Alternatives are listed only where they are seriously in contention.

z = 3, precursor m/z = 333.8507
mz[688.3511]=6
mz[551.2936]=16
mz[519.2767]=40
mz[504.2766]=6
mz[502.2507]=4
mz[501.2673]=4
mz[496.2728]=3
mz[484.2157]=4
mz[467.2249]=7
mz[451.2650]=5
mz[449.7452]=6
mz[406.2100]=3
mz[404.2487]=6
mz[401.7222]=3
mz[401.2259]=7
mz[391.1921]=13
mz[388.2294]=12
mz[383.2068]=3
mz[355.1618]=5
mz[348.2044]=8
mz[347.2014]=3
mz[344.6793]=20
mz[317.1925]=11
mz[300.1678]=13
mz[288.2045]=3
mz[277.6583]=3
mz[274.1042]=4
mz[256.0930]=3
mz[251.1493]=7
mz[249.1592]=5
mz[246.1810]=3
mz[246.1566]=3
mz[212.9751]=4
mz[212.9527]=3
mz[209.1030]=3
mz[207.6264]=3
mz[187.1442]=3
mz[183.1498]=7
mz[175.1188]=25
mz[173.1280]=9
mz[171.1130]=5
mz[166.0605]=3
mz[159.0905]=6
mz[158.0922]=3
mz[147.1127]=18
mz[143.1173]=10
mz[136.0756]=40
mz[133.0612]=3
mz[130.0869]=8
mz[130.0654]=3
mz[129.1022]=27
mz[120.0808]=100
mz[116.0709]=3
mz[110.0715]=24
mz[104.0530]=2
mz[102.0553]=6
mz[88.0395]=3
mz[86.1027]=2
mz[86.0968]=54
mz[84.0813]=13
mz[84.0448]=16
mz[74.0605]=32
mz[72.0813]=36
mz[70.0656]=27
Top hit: TPLHYAAAR
Assignment confidence: 99%
Modified residues: none | Chemical formula: C45H70N14O12 | Mass error: +0.5 ppm | Intensity explained: 43% | Backbone bonds with an ion: 8 of 8 | Taxon: Bos taurus | Measured neutral mass: 998.530 Da
Fragment ions: y1 = 175.1188; y2 = 246.1566; y3 = 317.1925; y4 = 388.2294; y5 = 551.2936; y6 = 688.3511; y6^2 = 344.6793; y7^2 = 401.2259; y8^2 = 449.7452; y1-NH3 = 158.0922; y3-NH3 = 300.1678; a1 = 74.0605; a2 = 171.1130; int. LH = 251.1493; int. PLH = 348.2044; imm P = 70.0656; imm L/I = 86.0968; imm H = 110.0715; imm Y = 136.0756

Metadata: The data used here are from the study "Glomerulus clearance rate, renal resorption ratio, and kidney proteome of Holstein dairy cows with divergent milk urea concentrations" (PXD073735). Taxonomy: Bos taurus. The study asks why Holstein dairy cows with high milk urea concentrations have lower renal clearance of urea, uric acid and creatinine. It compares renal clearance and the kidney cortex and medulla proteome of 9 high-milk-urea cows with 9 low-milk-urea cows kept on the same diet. Conditions of this sample: strain: German Holstein; material: kidney cortex and medulla; medium: total mixed ration, 15% crude protein. The digest was prepared with trypsin. Mass spectrometer: Q Exactive HF.